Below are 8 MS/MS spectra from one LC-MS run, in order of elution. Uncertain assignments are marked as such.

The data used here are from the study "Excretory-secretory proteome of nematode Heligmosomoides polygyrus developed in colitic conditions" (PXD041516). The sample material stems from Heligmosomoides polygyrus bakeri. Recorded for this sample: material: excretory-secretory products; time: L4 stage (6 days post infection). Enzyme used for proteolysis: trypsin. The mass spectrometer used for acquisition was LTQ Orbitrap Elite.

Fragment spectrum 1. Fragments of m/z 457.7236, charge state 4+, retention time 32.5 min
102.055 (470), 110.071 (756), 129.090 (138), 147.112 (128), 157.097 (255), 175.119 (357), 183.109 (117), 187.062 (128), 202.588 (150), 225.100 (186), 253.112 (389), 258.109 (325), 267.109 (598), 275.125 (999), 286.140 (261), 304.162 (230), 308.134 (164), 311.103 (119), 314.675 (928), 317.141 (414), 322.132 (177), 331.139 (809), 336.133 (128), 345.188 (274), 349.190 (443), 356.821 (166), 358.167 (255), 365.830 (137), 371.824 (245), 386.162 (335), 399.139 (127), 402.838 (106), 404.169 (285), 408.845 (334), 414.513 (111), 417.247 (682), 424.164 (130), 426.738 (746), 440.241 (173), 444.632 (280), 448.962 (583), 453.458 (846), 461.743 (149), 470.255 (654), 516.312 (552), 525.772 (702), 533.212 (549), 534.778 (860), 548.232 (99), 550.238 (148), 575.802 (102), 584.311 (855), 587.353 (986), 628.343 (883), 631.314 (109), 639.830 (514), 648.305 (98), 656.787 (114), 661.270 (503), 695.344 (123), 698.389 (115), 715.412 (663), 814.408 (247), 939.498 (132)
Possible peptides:
* HHEEQVESHQAVLER (near certain, 99%)
Identified fragments: {"immonium E": 102.055, "immonium H": 110.071, "y1": 175.119, "b3++": 202.588, "internal SH": 225.100, "internal EQ": 258.109, "b4++": 267.109, "b2": 275.125, "y2": 304.162, "b5-H2O++": 322.132, "b5++": 331.139, "b9+++": 371.824, "b3-H2O": 386.162, "b3": 404.169, "b10+++": 414.513, "y3": 417.247, "y7++": 426.738, "y8-NH3++": 461.743, "y8++": 470.255, "y4": 516.312, "y9-H2O++": 525.772, "b4": 533.212, "y9++": 534.778, "b9-H2O++": 548.232, "y10-NH3++": 575.802, "y10++": 584.311, "y5": 587.353, "y11-NH3++": 639.830, "b11++": 656.787, "b5": 661.270, "y6-NH3": 698.389, "y6": 715.412, "y8": 939.498}

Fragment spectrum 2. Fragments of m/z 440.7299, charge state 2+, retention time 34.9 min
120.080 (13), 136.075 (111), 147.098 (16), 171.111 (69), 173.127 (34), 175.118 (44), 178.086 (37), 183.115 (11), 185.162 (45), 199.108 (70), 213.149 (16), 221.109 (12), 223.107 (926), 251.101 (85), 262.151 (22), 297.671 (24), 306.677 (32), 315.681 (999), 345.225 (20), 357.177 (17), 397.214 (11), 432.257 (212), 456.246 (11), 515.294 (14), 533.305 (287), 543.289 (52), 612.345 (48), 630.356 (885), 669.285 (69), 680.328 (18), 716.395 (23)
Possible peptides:
* SYPTSAVR (near certain, 99%)
Identified fragments: {"immonium Y": 136.075, "internal AV": 171.111, "y1": 175.118, "internal PT": 199.108, "a2": 223.107, "b2": 251.101, "y6-H2O++": 306.677, "y6++": 315.681, "y3": 345.225, "internal PTSA": 357.177, "y7++": 397.214, "y4": 432.257, "internal PTSAV": 456.246, "y5-H2O": 515.294, "y5": 533.305, "y6-H2O": 612.345, "y6": 630.356}

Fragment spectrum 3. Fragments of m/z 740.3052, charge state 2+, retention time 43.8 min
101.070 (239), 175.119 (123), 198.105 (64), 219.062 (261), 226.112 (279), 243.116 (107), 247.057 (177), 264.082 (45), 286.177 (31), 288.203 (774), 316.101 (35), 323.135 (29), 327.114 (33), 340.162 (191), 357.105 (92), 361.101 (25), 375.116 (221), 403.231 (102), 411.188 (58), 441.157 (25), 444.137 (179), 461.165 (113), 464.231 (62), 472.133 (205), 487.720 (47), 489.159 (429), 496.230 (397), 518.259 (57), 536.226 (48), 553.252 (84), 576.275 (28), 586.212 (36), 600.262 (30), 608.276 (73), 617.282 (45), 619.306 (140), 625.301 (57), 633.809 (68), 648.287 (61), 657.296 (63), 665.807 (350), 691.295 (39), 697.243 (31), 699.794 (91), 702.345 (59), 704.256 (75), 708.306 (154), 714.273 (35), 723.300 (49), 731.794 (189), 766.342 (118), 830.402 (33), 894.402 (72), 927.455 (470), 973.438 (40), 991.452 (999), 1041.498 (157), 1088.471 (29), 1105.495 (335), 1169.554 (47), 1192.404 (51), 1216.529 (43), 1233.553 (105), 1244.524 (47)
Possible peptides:
* C(mmts)PQNPQM(ox)TDDLR (toss-up, 50%)
* C(mmts)PQNPQM(ox)TDDIR (toss-up, 50%)
The I/L forms fit the peaks equally well.
Identified fragments, assuming the first: {"immonium Q": 101.070, "y1": 175.119, "a2": 219.062, "b2": 247.057, "y2": 288.203, "internal PQN": 340.162, "b3-H2O": 357.105, "b3": 375.116, "y3": 403.231, "a4": 461.165, "y8-CH4SO++": 464.231, "b4-NH3": 472.133, "y8-NH3++": 487.720, "b4": 489.159, "y8++": 496.230, "y4": 518.259, "y9++": 553.252, "b5": 586.212, "y10-H2O++": 608.276, "y10++": 617.282, "y5": 619.306, "y11-CH4SO++": 633.809, "y11-NH3++": 657.296, "y11++": 665.807, "b6-NH3": 697.243, "y6-CH4SO": 702.345, "internal PQM(ox)TDD": 704.256, "precursor-CH4SO++": 708.306, "b6": 714.273, "precursor-NH3++": 731.794, "y6": 766.342, "y7-CH4SO": 830.402, "y7": 894.402, "y8-CH4SO": 927.455, "y8-H2O": 973.438, "y8": 991.452, "y9-CH4SO": 1041.498, "y9-NH3": 1088.471, "y9": 1105.495, "y10-CH4SO": 1169.554, "b10": 1192.404, "y10-NH3": 1216.529, "y10": 1233.553}

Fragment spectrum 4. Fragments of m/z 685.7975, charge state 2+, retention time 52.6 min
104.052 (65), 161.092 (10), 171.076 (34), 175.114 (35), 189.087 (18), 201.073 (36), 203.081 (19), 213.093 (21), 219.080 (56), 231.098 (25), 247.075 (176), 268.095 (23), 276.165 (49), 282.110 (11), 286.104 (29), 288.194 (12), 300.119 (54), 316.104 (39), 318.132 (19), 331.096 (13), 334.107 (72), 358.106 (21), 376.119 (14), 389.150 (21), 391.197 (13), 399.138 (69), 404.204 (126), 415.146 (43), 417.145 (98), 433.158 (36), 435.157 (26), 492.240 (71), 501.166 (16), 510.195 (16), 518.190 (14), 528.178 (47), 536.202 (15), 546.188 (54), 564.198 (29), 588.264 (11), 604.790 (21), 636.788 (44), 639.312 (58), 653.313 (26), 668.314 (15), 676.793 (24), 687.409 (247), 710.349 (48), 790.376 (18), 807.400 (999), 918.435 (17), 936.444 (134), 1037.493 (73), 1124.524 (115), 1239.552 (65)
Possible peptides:
* MDSTEPAFSETR (near certain, 99%)
Identified fragments: {"immonium M": 104.052, "internal ST-CO": 161.092, "internal ST-H2O": 171.076, "internal ST": 189.087, "a2": 219.080, "internal TE": 231.098, "b2": 247.075, "y2": 276.165, "internal STE-H2O": 300.119, "internal STE": 318.132, "b3": 334.107, "y7++": 404.204, "b4-H2O": 417.145, "internal DSTE": 433.158, "b4": 435.157, "y4": 492.240, "a5": 536.202, "b5-H2O": 546.188, "b5": 564.198, "y5": 639.312, "precursor-H2O++": 676.793, "y6": 710.349, "y7-NH3": 790.376, "y7": 807.400, "y8-H2O": 918.435, "y8": 936.444, "y9": 1037.493, "y10": 1124.524, "y11": 1239.552}

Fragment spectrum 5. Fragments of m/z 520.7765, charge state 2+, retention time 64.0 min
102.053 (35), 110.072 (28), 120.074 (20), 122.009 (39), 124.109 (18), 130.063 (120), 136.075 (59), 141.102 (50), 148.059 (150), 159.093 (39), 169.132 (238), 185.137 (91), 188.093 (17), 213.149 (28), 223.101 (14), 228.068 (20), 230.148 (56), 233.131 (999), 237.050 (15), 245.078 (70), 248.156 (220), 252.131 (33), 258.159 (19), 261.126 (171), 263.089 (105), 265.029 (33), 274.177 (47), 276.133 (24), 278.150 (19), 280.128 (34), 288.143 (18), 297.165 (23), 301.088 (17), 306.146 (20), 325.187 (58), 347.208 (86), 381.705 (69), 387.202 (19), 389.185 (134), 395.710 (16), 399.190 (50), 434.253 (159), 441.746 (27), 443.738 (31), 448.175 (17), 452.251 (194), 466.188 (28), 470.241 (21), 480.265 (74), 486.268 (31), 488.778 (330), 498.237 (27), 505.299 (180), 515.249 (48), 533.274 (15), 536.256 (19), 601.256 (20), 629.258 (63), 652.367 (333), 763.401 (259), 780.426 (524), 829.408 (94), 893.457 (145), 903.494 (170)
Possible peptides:
* M(ox)IQFASVTK (near certain, 99%)
Identified fragments: {"y2-H2O": 230.148, "a2": 233.131, "b2": 261.126, "internal QF": 276.133, "internal FAS": 306.146, "b3-CH4SO": 325.187, "b3": 389.185, "precursor-CH4SO++": 488.778, "y5": 505.299, "b4": 536.256, "y6": 652.367, "y7-NH3": 763.401, "y7": 780.426}

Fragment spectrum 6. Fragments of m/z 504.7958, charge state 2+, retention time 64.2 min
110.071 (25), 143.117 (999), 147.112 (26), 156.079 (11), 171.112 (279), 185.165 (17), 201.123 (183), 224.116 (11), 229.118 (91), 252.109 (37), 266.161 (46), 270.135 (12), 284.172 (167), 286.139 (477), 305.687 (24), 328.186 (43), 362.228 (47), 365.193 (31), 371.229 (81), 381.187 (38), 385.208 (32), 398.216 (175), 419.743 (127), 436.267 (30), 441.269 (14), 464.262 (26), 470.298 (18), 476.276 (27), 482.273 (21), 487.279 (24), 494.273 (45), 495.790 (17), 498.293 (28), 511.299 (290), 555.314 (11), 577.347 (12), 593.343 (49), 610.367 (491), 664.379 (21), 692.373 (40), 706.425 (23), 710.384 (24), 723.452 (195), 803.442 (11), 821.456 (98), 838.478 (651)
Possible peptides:
* GIDIVLNHK (near certain, 99%)
Identified fragments: {"immonium H": 110.071, "a2": 143.117, "y1": 147.112, "b2": 171.112, "internal ID-CO": 201.123, "internal NH-CO": 224.116, "internal ID": 229.118, "internal NH": 252.109, "y2-H2O": 266.161, "y2": 284.172, "b3": 286.139, "y5++": 305.687, "internal DIV": 328.186, "y6++": 362.228, "internal LNH": 365.193, "y3-NH3": 381.187, "y3": 398.216, "y7++": 419.743, "internal IDIV": 441.269, "internal VLNH": 464.262, "a5": 470.298, "y4-NH3": 494.273, "precursor-H2O++": 495.790, "b5": 498.293, "y4": 511.299, "y5-NH3": 593.343, "y5": 610.367, "y6-NH3": 706.425, "y6": 723.452, "y7-NH3": 821.456, "y7": 838.478}

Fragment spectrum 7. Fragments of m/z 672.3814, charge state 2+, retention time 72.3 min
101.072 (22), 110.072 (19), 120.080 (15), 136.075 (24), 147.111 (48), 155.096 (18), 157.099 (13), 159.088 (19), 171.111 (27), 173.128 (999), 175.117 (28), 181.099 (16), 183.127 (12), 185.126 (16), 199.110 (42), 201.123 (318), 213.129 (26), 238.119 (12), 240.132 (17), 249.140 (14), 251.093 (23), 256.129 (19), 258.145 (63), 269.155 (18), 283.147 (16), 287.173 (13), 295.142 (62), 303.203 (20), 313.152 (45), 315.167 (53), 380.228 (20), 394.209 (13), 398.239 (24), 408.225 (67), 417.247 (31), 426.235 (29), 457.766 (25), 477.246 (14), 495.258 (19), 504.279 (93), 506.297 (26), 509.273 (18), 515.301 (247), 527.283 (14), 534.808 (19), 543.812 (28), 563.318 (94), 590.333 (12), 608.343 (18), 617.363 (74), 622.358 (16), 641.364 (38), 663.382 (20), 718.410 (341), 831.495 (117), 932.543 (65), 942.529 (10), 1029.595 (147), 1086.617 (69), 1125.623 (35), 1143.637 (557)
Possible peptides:
* TVGGPTITLSNGVK (near certain, 99%)
Identified fragments: {"y1": 147.111, "internal VG": 157.099, "internal PT-CO": 171.111, "a2": 173.128, "internal PT-H2O": 181.099, "internal PT": 199.110, "b2": 201.123, "internal GPT-H2O": 238.119, "b3-H2O": 240.132, "internal GPT": 256.129, "b3": 258.145, "a4": 287.173, "y3": 303.203, "internal GGPT": 313.152, "b4": 315.167, "b5-H2O": 394.209, "y4": 417.247, "y9-H2O++": 457.766, "b6-H2O": 495.258, "y5": 504.279, "y10-H2O++": 506.297, "y10++": 515.301, "y11-H2O++": 534.808, "y11++": 543.812, "y12-H2O++": 563.318, "b7-H2O": 608.343, "y6": 617.363, "precursor-H2O++": 663.382, "y7": 718.410, "y8": 831.495, "y9": 932.543, "y10": 1029.595, "y11": 1086.617, "y12-H2O": 1125.623, "y12": 1143.637}

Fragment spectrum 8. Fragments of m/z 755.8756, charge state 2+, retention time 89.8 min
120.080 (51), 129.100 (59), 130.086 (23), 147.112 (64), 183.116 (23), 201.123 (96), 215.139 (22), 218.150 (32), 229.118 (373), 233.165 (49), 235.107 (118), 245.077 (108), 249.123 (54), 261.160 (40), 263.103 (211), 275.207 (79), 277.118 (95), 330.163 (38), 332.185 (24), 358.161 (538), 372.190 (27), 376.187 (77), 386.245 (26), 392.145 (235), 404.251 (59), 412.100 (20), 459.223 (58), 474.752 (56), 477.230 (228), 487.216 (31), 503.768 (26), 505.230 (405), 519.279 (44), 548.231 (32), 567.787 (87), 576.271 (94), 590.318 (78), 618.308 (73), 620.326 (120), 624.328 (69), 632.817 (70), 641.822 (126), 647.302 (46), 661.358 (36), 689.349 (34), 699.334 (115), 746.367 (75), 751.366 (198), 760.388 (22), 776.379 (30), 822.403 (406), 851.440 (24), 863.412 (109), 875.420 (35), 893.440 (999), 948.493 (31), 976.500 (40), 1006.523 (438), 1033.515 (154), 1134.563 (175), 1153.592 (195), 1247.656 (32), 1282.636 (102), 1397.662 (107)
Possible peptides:
* IDEFIAAMTDEKK (near certain, 99%)
Identified fragments: {"immonium F": 120.080, "y1-NH3": 130.086, "y1": 147.112, "a2": 201.123, "b2": 229.118, "internal FI-CO": 233.165, "internal DE": 245.077, "internal EF-CO": 249.123, "internal FI": 261.160, "y2": 275.207, "internal EF": 277.118, "a3": 330.163, "b3": 358.161, "y6++": 376.187, "internal DEF": 392.145, "y3": 404.251, "b4-H2O": 487.216, "y9++": 503.768, "b4": 505.230, "y4": 519.279, "a5": 590.318, "b5": 618.308, "y5": 620.326, "y11-H2O++": 632.817, "y11++": 641.822, "a6": 661.358, "b6": 689.349, "y12++": 699.334, "y6": 751.366, "b7": 760.388, "y7": 822.403, "y8": 893.440, "y9": 1006.523, "y10": 1153.592, "y11": 1282.636, "y12": 1397.662}